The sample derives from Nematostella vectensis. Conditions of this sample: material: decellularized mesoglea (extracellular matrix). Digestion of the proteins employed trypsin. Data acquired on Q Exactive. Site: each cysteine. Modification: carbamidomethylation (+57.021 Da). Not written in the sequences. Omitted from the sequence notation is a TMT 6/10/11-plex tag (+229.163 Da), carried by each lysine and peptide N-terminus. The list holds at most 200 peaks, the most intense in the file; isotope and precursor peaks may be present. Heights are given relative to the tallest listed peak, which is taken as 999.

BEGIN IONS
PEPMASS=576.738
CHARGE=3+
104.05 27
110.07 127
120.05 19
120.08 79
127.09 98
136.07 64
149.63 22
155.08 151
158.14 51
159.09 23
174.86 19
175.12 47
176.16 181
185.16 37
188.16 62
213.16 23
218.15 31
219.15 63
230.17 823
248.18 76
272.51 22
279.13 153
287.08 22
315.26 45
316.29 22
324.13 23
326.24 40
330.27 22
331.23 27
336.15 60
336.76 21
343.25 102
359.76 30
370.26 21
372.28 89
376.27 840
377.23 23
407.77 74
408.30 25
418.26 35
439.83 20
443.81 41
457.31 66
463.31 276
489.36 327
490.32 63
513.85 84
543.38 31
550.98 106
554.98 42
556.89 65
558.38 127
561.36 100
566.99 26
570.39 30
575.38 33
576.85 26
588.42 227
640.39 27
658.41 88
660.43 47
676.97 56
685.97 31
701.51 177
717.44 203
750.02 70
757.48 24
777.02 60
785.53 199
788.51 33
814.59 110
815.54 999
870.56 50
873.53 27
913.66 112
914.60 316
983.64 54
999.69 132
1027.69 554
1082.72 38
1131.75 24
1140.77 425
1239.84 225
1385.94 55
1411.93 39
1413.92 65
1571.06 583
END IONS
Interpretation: LKDVLLVLK
Certainty: almost certain, 99%
Modified residues: only the fixed ones | Molecular formula: C74[13C]12H153N14[15N]3O18 | Theoretical neutral mass: 1727.1893 Da | Explained intensity: 55% | Bond coverage: 7 of 8 | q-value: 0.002 | Protein match: Cullin-5 (NEMVEDRAFT_v1g244232, A7SC24) | Position in protein: 441-449 | Measured neutral mass: 1727.192 Da | Residues the ladder does not order: K2-D3
Fragment matches:
815.54  b(3)
376.27  y(1)
230.17  whole tag
1027.69  b(5)
1140.77  b(6)
489.36  y(2)
914.60  b(4)
588.42  y(3)
1239.84  b(7)
701.51  y(4)
999.69  a(5)
913.66  y(6)
814.59  y(5)
343.25  b(1)
676.97  b(8)++
1385.94  y(8)
315.26  a(1)
326.24  int VLL
185.16  int VL-CO
213.16  int VL